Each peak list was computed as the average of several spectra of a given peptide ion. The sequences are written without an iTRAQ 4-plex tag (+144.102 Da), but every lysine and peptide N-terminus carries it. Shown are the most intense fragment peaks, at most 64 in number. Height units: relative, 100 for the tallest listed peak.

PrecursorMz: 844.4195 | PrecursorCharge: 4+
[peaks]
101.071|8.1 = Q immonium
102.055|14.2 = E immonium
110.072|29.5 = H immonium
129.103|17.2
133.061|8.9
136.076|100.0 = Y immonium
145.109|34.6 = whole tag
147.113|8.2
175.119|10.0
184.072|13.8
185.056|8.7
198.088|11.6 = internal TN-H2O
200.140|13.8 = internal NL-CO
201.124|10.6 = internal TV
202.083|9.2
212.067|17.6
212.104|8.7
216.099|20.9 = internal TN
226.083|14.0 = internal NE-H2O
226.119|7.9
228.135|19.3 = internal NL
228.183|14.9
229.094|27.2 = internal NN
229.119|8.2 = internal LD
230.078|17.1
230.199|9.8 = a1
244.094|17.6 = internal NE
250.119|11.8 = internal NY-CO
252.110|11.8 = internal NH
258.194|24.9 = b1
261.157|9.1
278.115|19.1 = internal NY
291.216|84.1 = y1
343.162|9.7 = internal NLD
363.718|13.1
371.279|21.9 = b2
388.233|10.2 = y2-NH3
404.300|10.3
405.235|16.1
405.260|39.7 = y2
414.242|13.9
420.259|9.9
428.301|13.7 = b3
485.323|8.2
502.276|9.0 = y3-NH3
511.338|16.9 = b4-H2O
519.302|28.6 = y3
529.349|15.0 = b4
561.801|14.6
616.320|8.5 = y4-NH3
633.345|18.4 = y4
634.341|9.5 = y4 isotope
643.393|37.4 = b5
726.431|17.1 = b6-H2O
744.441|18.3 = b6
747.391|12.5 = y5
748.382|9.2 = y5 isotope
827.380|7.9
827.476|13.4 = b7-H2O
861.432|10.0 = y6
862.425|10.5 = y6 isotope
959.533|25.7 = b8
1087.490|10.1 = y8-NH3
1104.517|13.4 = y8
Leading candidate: LIGTNTTNYNLDIQNHNTVNENNNNNK
Probability: 0.99
Modifications: only the fixed ones
Elemental formula: C134[13C]6H224N44[15N]2O51
Monoisotopic mass: 3373.6491 Da

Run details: The sample is from Plasmodium falciparum. For these spectra the fragmentation method was HCD.